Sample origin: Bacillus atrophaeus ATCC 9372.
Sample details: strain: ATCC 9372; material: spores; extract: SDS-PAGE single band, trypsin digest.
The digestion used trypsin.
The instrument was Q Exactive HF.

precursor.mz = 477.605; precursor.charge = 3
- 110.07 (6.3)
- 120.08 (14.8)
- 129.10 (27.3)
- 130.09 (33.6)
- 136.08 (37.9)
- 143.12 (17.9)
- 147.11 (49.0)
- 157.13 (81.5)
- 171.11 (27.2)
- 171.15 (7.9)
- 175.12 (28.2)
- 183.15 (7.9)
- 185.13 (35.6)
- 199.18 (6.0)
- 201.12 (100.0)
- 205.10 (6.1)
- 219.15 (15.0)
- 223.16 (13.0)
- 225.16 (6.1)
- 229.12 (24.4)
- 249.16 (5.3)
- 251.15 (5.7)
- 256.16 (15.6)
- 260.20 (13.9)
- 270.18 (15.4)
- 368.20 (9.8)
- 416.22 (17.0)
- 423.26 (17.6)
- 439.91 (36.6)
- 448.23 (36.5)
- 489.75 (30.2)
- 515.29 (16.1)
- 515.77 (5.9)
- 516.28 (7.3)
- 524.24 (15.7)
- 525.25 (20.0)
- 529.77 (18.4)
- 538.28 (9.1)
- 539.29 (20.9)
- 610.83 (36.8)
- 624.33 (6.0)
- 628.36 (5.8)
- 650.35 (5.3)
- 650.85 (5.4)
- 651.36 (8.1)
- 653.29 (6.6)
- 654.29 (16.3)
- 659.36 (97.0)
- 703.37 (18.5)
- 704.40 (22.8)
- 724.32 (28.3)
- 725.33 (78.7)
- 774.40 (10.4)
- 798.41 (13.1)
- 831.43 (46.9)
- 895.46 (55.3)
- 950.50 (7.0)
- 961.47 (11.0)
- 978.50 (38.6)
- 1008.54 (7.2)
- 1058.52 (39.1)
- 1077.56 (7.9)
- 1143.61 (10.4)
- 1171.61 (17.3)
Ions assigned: y1-H2O = 129.10; y1-NH3 = 130.09; imm Y = 136.08; y1 = 147.11; a2 = 183.15; y2 = 260.20; y6-NH3(2+) = 368.20; y3 = 423.26; y11(3+) = 439.91; y4 = 538.28; y10(2+) = 610.83; y11-H2O(2+) = 650.35; y11-NH3(2+) = 650.85; y11(2+) = 659.36; b9 = 1008.54; a10 = 1143.61; b10 = 1171.61
Candidates:
1. LPNRPTTLDYIK (prob. 99%)
Modifications: none
Chemical formula: C65H107N17O19
Theoretical neutral mass: 1429.7929 Da
Explained intensity: 29%
Protein's organism: Bacillus atrophaeus
Neutral mass: 1429.793 Da
Order not fixed by the main ion series: N3-L8
Probably co-isolated: AIAVVFGASTPKDR/3 at m/z 477.94, with y1 = 175.12; b2 = 185.13; b3 = 256.16; y4 = 515.29; y6 = 703.37; y7 = 774.40; y8 = 831.43; y9 = 978.50; y10 = 1077.56